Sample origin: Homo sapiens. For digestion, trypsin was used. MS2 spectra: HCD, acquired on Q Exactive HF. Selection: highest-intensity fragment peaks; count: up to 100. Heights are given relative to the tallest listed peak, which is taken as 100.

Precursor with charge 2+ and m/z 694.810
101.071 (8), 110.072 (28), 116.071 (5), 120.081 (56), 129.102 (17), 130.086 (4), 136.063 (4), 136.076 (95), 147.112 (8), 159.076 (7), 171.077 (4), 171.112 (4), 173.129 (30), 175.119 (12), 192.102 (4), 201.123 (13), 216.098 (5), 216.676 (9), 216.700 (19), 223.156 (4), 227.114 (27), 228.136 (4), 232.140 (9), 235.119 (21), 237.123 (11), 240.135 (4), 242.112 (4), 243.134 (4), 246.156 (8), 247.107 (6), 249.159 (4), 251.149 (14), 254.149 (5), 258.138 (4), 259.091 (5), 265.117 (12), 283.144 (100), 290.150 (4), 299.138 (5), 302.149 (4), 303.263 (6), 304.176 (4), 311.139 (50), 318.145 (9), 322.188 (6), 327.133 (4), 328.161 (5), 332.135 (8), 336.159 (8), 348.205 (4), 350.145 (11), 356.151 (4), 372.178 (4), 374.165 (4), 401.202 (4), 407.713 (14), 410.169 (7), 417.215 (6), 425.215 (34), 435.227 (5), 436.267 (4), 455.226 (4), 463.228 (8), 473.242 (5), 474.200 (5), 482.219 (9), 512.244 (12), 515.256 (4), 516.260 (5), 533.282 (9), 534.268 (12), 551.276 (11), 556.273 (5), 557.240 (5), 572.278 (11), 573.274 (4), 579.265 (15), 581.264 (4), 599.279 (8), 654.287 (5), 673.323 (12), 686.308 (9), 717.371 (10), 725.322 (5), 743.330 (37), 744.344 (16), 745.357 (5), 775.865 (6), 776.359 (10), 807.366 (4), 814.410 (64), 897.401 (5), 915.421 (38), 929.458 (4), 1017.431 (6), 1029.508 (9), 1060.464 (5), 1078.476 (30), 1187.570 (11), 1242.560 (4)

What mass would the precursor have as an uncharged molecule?
Result 1387.605 Da; calc: (m/z − 1.00728) × 2.

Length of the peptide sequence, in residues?
13 amino acid residues.

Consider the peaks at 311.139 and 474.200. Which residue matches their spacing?
Gap: 163.061 | Match: tyrosine (Y) | Residue mass: 163.063

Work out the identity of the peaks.
227.114 → y2
328.161 → y3
425.215 → y4
512.244 → y5
599.279 → y6
686.308 → y7
743.330 → y8
915.421 → y10
1078.476 → y11
311.139 → b2
474.200 → b3
581.264 → y6-H2O
725.322 → y8-H2O
897.401 → y10-H2O
1060.464 → y11-H2O
557.240 → b4-H2O
283.144 → a2
216.098 → int. AGS
237.123 → int. YT-CO
247.107 → int. YT-H2O
265.117 → int. YT
299.138 → int. YY-CO
327.133 → int. YY
110.072 → imm H
120.081 → imm F
136.076 → imm Y

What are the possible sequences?
FYYTAGSSSPTHA (99%)

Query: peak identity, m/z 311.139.
Peak at m/z 311.139, assigned b2: the first 2 residues (FY), charge 1+.

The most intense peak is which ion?
That's a2 at m/z 283.144, in other words the first 2 residues (FY), charge 1+, minus CO.